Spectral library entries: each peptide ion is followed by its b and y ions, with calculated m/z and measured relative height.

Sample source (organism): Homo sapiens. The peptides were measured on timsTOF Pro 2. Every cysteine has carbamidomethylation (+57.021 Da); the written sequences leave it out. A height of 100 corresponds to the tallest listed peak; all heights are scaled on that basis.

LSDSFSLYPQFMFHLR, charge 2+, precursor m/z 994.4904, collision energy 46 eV
403.182,49 "b4";
425.262,69 "y3";
550.251,32 "b5";
572.330,58 "y4";
637.283,27 "b6";
703.371,40 "y5";
750.367,93 "b7";
850.439,42 "y6";
913.430,50 "b8";
1075.551,100 "y8";
1238.614,62 "y9";
1351.698,23 "y10";
1438.730,29 "y11"

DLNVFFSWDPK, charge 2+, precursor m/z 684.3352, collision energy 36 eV
343.161,90 "b3";
442.230,87 "b4";
632.304,89 "y5";
779.372,100 "y6";
926.441,67 "y7";
1025.509,35 "y8";
1139.552,49 "y9";
1221.557,22 "b10"

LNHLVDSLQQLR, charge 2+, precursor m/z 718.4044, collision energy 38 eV
288.203,37 "y2";
365.193,45 "b3";
416.262,43 "y3";
478.277,54 "b4";
577.346,67 "b5";
657.404,33 "y5";
692.373,33 "b6";
744.436,100 "y6";
859.463,42 "y7";
892.489,37 "b8";
958.532,37 "y8";
1071.616,36 "y9";
1261.690,26 "b11"

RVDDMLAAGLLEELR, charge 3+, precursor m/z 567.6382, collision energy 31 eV
417.246,32 "y3";
486.231,85 "b4";
546.288,13 "y4";
617.271,36 "b5";
659.372,16 "y5";
730.355,100 "b6";
772.456,37 "y6";
801.392,54 "b7";
829.478,27 "y7";
900.515,42 "y8";
929.451,38 "b9";
971.552,41 "y9"

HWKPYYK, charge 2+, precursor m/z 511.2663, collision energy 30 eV
310.176,52 "y2";
324.146,100 "b2";
452.240,72 "b3";
473.239,80 "y3";
570.292,85 "y4";
698.387,49 "y5";
712.357,57 "b5";
875.420,30 "b6";
884.466,55 "y6"

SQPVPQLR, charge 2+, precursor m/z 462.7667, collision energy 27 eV
216.098,21 "b2";
288.203,8 "y2";
313.151,13 "b3";
412.219,30 "b4";
416.262,16 "y3";
513.314,46 "y4";
612.383,29 "y5";
709.436,100 "y6"

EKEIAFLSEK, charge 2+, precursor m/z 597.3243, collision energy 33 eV
363.187,78 "y3";
387.187,55 "b3";
476.271,82 "y4";
500.271,87 "b4";
623.340,56 "y5";
694.377,53 "y6";
807.461,68 "y7";
918.493,100 "b8";
936.504,52 "y8"

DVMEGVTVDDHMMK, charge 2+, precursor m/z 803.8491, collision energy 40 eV
215.103,65 "b2";
278.153,38 "y2";
346.143,49 "b3";
409.194,64 "y3";
475.186,57 "b4";
532.207,40 "b5";
546.253,53 "y4";
631.276,63 "b6";
661.280,32 "y5";
732.323,59 "b7";
776.307,100 "y6";
875.375,60 "y7";
976.423,82 "y8";
1075.491,54 "y9";
1132.513,83 "y10";
1198.505,32 "b11";
1261.555,76 "y11";
1329.545,32 "b12";
1392.596,31 "y12"

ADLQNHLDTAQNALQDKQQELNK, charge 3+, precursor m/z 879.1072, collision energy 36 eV
565.794,100 "y9(2+)";
759.400,80 "y6";
817.400,16 "b15(2+)";
1002.521,34 "y8";
1047.532,60 "y18(2+)";
1131.541,68 "b20(2+)";
1207.570,41 "b11";
1243.664,41 "y10"

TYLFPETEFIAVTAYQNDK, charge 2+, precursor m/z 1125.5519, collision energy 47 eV
265.118,62 "b2";
376.183,26 "y3";
378.202,99 "b3";
504.241,85 "y4";
525.271,58 "b4";
622.324,89 "b5";
667.305,77 "y5";
738.342,52 "y6";
751.366,100 "b6";
839.389,61 "y7";
852.414,59 "b7";
938.458,71 "y8";
981.456,35 "b8";
1009.495,65 "y9";
1122.579,57 "y10";
1128.525,66 "b9";
1411.714,46 "b12";
1512.762,42 "b13";
1628.780,45 "y14"

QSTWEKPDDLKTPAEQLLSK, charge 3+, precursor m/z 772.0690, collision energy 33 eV
234.145,41 "y2";
443.256,64 "y8(2+)";
557.827,60 "y10(2+)";
614.369,82 "y11(2+)";
632.267,48 "b5";
671.882,38 "y12(2+)";
715.352,35 "b12(2+)";
717.414,55 "y6";
760.362,71 "b6";
777.922,53 "y14(2+)";
788.451,47 "y7";
841.970,61 "y15(2+)";
885.504,100 "y8";
972.442,26 "b8";
986.552,27 "y9";
1041.031,43 "b18(2+)";
1050.055,20 "y18(2+)";
1087.469,42 "b9";
1114.647,48 "y10";
1200.553,4 "b10";
1328.648,41 "b11"

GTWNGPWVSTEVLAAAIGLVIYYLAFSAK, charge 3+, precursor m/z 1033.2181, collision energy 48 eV
452.250,100 "y4";
516.220,84 "b5";
636.372,77 "y6";
799.352,39 "b7";
799.435,71 "y7";
898.421,98 "b8";
962.498,69 "y8";
1075.582,51 "y9";
1174.651,20 "y10";
1344.756,38 "y12";
1457.840,17 "y13";
1498.733,81 "b14";
1640.807,71 "b16";
1670.952,42 "y16"

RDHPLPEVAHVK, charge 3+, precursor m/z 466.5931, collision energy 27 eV
253.627,29 "b4(2+)";
272.135,44 "b2";
383.240,83 "y3";
390.224,52 "y7(2+)";
409.194,100 "b3";
454.277,33 "y4";
508.270,49 "b9(2+)";
553.346,41 "y5";
619.331,39 "b5";
621.336,34 "y11(2+)";
682.388,58 "y6";
779.441,65 "y7";
845.426,48 "b7";
892.525,26 "y8";
989.578,21 "y9";
1015.532,45 "b9"

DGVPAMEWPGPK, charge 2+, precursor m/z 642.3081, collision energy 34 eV
272.124,46 "b3";
398.240,100 "y4";
713.362,31 "y6";
844.402,43 "y7";
915.439,61 "y8";
1012.492,15 "y9"